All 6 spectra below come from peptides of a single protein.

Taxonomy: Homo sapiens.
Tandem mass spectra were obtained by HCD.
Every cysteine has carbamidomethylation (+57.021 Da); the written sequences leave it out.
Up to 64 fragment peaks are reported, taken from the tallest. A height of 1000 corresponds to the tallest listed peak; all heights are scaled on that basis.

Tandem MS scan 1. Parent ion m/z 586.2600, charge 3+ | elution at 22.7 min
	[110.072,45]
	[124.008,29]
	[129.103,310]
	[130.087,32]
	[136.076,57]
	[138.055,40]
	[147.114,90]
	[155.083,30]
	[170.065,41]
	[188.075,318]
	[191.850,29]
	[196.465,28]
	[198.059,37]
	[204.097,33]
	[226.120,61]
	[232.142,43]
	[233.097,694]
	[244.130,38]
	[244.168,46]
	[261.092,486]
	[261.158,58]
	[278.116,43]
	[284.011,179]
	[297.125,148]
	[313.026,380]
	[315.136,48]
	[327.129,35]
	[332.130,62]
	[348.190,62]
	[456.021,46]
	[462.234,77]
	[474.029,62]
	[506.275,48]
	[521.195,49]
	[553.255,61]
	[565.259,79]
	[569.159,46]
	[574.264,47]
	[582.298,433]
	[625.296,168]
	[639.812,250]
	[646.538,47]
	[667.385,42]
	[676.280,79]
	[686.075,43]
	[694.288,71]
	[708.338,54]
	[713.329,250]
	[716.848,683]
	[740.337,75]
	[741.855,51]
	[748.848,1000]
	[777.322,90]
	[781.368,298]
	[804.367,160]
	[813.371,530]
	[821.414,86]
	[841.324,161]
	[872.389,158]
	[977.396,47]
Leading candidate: MEAM[Oxidation]DGREPVYNSNK 0.90
Annotated peaks: 129.103 [y1-H2O]; 130.087 [y1-NH3]; 136.076 [imm(Y)]; 147.114 [y1]; 233.097 [a2]; 244.130 [y2-NH3]; 261.092 [b2]; 261.158 [y2]; 278.116 [internal-YN]; 332.130 [b3]; 348.190 [y3]; 462.234 [y4]; 582.298 [y10 2+]; 625.296 [y5]; 639.812 [y11 2+]; 713.329 [y12 2+]; 716.848 [y13-CH4SO 2+]; 740.337 [y13-NH3 2+]; 748.848 [y13 2+]; 781.368 [y14-CH4SO 2+]; 804.367 [y14-H2O 2+]; 813.371 [y14 2+]; 821.414 [y7]

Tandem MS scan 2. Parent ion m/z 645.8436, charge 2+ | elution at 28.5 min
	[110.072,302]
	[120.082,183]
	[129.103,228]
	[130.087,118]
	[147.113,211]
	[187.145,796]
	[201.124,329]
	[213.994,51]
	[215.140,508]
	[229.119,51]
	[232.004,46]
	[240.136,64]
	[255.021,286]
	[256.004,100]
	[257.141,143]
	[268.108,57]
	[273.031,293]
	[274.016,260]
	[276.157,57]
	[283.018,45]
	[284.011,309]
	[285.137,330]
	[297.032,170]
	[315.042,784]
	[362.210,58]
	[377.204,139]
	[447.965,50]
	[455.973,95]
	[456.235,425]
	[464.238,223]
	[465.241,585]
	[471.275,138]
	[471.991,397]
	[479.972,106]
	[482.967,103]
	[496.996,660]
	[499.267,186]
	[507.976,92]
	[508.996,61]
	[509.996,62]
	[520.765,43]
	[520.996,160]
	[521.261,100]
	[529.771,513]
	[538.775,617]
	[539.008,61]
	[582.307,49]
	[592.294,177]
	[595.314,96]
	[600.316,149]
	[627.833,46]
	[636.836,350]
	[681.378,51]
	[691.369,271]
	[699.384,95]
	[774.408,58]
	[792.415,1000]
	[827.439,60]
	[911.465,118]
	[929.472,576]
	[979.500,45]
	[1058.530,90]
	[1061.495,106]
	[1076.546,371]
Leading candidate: TLFHTVQSTEK 0.99
Annotated peaks: 110.072 [imm(H)]; 120.082 [imm(F)]; 129.103 [y1-H2O]; 130.087 [y1-NH3]; 147.113 [y1]; 187.145 [a2]; 201.124 [internal-TV]; 215.140 [b2]; 257.141 [internal-FH-CO]; 276.157 [y2]; 285.137 [internal-FH]; 362.210 [b3]; 377.204 [y3]; 456.235 [y8-H2O 2+]; 464.238 [y4]; 465.241 [y8 2+]; 471.275 [a4]; 499.267 [b4]; 529.771 [y9-H2O 2+]; 538.775 [y9 2+]; 582.307 [b5-H2O]; 592.294 [y5]; 595.314 [y10 2+]; 600.316 [b5]; 636.836 [prec-H2O 2+]; 681.378 [b6-H2O]; 691.369 [y6]; 699.384 [b6]; 774.408 [y7-H2O]; 792.415 [y7]; 827.439 [b7]; 911.465 [y8-H2O]; 929.472 [y8]; 1058.530 [y9-H2O]; 1076.546 [y9]

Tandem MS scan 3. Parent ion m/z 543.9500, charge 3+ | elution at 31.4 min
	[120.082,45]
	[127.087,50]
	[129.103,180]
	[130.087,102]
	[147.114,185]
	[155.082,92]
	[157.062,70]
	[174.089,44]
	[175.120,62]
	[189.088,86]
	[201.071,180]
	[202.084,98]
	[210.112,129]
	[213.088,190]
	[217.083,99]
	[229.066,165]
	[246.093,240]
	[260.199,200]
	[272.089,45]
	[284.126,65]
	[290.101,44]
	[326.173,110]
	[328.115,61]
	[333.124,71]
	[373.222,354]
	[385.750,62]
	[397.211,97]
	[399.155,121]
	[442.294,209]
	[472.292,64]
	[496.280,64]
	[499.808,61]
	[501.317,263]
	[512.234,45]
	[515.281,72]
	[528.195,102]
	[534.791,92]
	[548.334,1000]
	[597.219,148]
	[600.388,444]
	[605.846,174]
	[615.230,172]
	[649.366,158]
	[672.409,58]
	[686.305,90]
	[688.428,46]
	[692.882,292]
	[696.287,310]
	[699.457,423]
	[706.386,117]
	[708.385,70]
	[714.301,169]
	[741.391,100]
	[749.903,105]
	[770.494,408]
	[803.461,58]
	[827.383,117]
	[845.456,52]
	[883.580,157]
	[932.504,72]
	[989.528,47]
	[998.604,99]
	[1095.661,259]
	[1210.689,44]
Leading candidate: MNSSDPDLAVVKPTR 0.99
Annotated peaks: 174.089 [internal-NS-CO]; 175.120 [y1]; 202.084 [internal-NS]; 213.088 [internal-DP]; 229.066 [b2-NH3]; 246.093 [b2]; 272.089 [internal-SSD-H2O]; 290.101 [internal-SSD]; 326.173 [internal-PDL]; 328.115 [internal-DPD]; 333.124 [b3]; 373.222 [y3]; 385.750 [y7 2+]; 397.211 [internal-PDLA]; 442.294 [y8 2+]; 496.280 [internal-PDLAV]; 499.808 [y9 2+]; 501.317 [y4]; 548.334 [y10 2+]; 600.388 [y5]; 605.846 [y11 2+]; 649.366 [y12 2+]; 692.882 [y13 2+]; 699.457 [y6]; 741.391 [y14-NH3 2+]; 749.903 [y14 2+]; 770.494 [y7]; 883.580 [y8]; 998.604 [y9]; 1095.661 [y10]; 1210.689 [y11]

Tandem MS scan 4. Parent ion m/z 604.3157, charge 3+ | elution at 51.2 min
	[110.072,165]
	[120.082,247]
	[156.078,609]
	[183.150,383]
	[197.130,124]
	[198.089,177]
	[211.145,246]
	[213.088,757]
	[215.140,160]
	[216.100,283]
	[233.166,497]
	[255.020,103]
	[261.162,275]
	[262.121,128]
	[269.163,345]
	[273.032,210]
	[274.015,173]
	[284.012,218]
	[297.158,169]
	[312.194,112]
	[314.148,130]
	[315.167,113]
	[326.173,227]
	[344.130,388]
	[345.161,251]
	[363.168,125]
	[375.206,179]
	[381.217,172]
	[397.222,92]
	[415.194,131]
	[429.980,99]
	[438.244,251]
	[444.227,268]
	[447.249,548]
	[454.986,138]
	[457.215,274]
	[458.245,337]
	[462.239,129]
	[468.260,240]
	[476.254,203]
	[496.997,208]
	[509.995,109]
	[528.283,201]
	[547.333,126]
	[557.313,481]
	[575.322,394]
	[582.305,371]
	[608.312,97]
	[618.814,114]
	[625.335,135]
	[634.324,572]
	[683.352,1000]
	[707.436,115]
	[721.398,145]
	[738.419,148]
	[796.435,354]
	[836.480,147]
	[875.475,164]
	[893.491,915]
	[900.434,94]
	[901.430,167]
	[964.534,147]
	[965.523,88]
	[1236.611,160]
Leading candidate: IFNTVPDMPLTNAQLH 0.99
Annotated peaks: 110.072 [imm(H)]; 120.082 [imm(F)]; 156.078 [y1]; 183.150 [internal-PL-CO]; 197.130 [internal-VP]; 198.089 [internal-NT-H2O]; 211.145 [internal-PL]; 213.088 [internal-PD]; 215.140 [internal-LT]; 216.100 [internal-NT]; 233.166 [a2]; 261.162 [b2]; 262.121 [internal-FN]; 269.163 [y2]; 297.158 [internal-NTV-H2O]; 312.194 [internal-PLT]; 314.148 [internal-NAQ]; 315.167 [internal-NTV]; 344.130 [internal-PDM]; 345.161 [internal-FNT-H2O]; 363.168 [internal-FNT]; 375.206 [b3]; 397.222 [y3]; 415.194 [internal-TNAQ]; 438.244 [y8-H2O 2+]; 447.249 [y8 2+]; 457.215 [internal-DMPL]; 458.245 [b4-H2O]; 462.239 [internal-FNTV]; 468.260 [y4]; 476.254 [b4]; 557.313 [b5-H2O]; 575.322 [b5]; 582.305 [y5]; 618.814 [y11 2+]; 625.335 [internal-PLTNAQ]; 683.352 [y6]; 796.435 [y7]; 875.475 [y8-H2O]; 893.491 [y8]; 900.434 [b8-H2O]; 1236.611 [y11]

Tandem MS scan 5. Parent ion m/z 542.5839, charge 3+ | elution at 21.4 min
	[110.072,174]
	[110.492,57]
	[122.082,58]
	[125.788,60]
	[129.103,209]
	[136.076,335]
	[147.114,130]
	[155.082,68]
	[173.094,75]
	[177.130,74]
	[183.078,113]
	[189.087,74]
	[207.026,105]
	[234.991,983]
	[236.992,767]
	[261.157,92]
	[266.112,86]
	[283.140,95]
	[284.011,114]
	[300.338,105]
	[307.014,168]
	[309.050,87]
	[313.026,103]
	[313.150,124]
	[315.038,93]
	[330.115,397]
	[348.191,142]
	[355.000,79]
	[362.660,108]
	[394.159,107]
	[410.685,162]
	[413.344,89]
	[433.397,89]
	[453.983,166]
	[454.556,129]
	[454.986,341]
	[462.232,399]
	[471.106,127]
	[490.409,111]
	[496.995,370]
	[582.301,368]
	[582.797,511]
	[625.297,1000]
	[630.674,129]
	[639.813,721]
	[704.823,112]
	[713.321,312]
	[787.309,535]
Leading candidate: EAM[Oxidation]DGREPVYNSNK 0.99
Annotated peaks: 129.103 [y1-H2O]; 136.076 [imm(Y)]; 147.114 [y1]; 173.094 [a2]; 183.078 [b2-H2O]; 261.157 [y2]; 313.150 [y5 2+]; 330.115 [b3-H2O]; 348.191 [y3]; 394.159 [b7-H2O 2+]; 462.232 [y4]; 582.301 [y10 2+]; 625.297 [y5]; 639.813 [y11 2+]; 704.823 [y12-NH3 2+]; 713.321 [y12 2+]; 787.309 [b7-H2O]

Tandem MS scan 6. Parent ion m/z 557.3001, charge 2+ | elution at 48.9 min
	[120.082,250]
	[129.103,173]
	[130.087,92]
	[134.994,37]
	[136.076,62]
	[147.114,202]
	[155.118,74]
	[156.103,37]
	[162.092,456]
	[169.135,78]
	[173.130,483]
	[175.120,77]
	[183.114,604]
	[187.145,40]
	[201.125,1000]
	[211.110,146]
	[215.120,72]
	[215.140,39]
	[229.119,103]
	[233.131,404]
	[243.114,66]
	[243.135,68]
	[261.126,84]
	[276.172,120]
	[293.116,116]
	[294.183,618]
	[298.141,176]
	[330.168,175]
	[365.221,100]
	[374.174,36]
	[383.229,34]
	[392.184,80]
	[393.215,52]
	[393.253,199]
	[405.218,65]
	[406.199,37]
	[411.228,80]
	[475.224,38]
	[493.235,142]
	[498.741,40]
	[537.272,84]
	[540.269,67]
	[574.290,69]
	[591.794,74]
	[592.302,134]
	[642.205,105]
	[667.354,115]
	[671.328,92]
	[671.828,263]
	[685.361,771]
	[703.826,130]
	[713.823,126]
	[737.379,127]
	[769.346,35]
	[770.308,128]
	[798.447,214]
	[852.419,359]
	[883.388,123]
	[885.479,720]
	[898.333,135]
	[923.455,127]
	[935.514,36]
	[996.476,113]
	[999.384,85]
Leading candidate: EVSLEYVFK 0.99
Annotated peaks: 120.082 [imm(F)]; 129.103 [y1-H2O]; 130.087 [y1-NH3]; 136.076 [imm(Y)]; 147.114 [y1]; 201.125 [a2]; 211.110 [b2-H2O]; 215.140 [internal-LE-CO]; 229.119 [b2]; 243.135 [internal-LE]; 276.172 [y2-H2O]; 293.116 [internal-EY]; 294.183 [y2]; 298.141 [b3-H2O]; 330.168 [internal-SLE]; 374.174 [internal-EYV-H2O]; 392.184 [internal-EYV]; 393.253 [y3]; 406.199 [internal-LEY]; 411.228 [b4-H2O]; 493.235 [internal-SLEY]; 540.269 [b5-H2O]; 667.354 [y5-H2O]; 685.361 [y5]; 798.447 [y6]; 885.479 [y7]

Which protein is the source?
Rho GTPase-activating protein 26 (ARHGAP26, Q9UNA1).

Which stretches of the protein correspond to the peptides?
EVSLEYVFK (176-184), MEAMDGREPVYNSNK (361-375), EAMDGREPVYNSNK (362-375), IFNTVPDMPLTNAQLH (567-582), TLFHTVQSTEK (602-612), MNSSDPDLAVVKPTR (645-659).

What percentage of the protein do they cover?
A total of 66 of 814 residues (8%).